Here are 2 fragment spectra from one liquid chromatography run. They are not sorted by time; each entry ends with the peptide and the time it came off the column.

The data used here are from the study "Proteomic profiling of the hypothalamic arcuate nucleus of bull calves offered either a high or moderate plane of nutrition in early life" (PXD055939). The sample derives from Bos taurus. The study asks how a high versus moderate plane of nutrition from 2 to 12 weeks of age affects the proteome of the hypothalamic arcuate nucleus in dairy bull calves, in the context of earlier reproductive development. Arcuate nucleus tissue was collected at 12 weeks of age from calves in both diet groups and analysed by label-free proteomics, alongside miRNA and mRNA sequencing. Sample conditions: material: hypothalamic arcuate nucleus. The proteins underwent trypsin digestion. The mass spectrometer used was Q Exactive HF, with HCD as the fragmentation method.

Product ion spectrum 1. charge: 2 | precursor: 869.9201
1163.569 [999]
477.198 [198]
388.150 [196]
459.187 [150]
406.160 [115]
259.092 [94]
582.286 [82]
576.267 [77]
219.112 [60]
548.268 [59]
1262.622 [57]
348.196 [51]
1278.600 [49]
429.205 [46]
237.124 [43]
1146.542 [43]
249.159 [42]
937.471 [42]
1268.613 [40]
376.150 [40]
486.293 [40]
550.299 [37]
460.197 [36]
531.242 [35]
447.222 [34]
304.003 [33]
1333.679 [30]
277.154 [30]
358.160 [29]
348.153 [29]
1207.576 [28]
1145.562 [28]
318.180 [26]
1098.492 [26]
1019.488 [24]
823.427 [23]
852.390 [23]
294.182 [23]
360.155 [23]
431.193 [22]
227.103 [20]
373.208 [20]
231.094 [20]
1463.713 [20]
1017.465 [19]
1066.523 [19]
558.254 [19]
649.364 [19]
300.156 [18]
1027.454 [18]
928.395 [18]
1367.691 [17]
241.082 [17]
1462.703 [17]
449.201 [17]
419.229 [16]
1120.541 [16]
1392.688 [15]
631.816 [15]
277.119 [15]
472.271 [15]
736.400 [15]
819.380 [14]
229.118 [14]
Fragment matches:
294.182,y2+
550.299,y4+
649.364,y5+
736.400,y6+
823.427,y7+
937.471,y8+
1066.523,y9+
1163.569,y10+
582.286,y10++
1262.622,y11+
631.816,y11++
1333.679,y12+
259.092,b2+
406.160,b3+
477.198,b4+
576.267,b5+
277.154,y2-NH3+
1145.562,y10-H2O+
1146.542,y10-NH3+
1463.713,y13-NH3+
241.082,b2-H2O+
388.150,b3-H2O+
459.187,b4-H2O+
558.254,b5-H2O+
231.094,a2+
449.201,a4+
548.268,a5+
219.112,int. FA
227.103,int. PE
277.119,int. EF
318.180,int. FAV
348.153,int. EFA
447.222,int. EFAV
Likeliest peptide: EEFAVPENSSVQQFK (99%)
Likely also present: TTGLVGLAVC(+57.02)ETPHER/2 at m/z 870.44, with b4+ 373.208, y7+ 928.395, y8+ 1027.454, y9+ 1098.492
RT (min): 61.2

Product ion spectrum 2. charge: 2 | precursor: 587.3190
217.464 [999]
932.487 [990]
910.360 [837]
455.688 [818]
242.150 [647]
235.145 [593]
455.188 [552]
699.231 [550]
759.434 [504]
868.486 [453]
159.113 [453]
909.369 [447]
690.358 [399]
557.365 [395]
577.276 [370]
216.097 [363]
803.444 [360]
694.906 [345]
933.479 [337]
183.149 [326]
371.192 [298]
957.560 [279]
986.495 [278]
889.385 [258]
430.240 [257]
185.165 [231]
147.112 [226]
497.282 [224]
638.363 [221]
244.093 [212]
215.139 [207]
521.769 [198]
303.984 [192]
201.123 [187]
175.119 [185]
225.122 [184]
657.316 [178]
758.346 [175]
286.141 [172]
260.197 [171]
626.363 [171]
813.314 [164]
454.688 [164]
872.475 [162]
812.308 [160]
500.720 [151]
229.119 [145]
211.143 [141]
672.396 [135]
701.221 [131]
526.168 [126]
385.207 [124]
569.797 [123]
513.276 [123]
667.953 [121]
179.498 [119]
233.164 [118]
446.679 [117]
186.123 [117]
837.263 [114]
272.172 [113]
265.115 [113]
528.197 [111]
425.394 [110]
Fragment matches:
175.119,y1+
430.240,y4+
577.276,y5+
690.358,y6+
803.444,y7+
932.487,y8+
242.150,b2+
371.192,b3+
513.276,y5-CH4SO+
626.363,y6-CH4SO+
868.486,y8-CH4SO+
521.769,y9-H2O++
225.122,b2-NH3+
Likeliest peptide: LQELIM(+15.99)APSR (99%)
RT (min): 49.7